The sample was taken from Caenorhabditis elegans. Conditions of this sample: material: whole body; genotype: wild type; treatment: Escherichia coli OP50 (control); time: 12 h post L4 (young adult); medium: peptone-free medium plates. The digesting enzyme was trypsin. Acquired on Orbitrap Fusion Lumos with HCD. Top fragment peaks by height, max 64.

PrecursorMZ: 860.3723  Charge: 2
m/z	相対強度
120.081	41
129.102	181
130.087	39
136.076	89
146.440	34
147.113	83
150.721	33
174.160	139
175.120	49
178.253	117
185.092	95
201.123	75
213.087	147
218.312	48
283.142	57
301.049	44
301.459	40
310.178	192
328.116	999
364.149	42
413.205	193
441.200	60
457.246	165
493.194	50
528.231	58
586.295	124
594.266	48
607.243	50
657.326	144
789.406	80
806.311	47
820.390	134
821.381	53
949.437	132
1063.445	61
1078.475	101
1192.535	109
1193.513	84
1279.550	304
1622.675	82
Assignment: PDDISNEEYAEFYK (0.99)
Monoisotopic mass: 1718.7312 Da
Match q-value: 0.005
Neutral mass: 1718.730 Da
Specificity: one end was not made by the enzyme
Residues whose order the peaks leave open: none
Explained peaks: imm(F) at 120.081 | y1-H2O at 129.102 | y1-NH3 at 130.087 | imm(Y) at 136.076 | y1 at 147.113 | a2 at 185.092 | int. IS at 201.123 | b2 at 213.087 | y2 at 310.178 | b3 at 328.116 | int. EYA at 364.149 | a4 at 413.205 | b4 at 441.200 | y3 at 457.246 | int. EEYA at 493.194 | b5 at 528.231 | y4 at 586.295 | y5 at 657.326 | y6 at 820.390 | y7 at 949.437 | y8 at 1078.475 | y10 at 1279.550 | y13 at 1622.675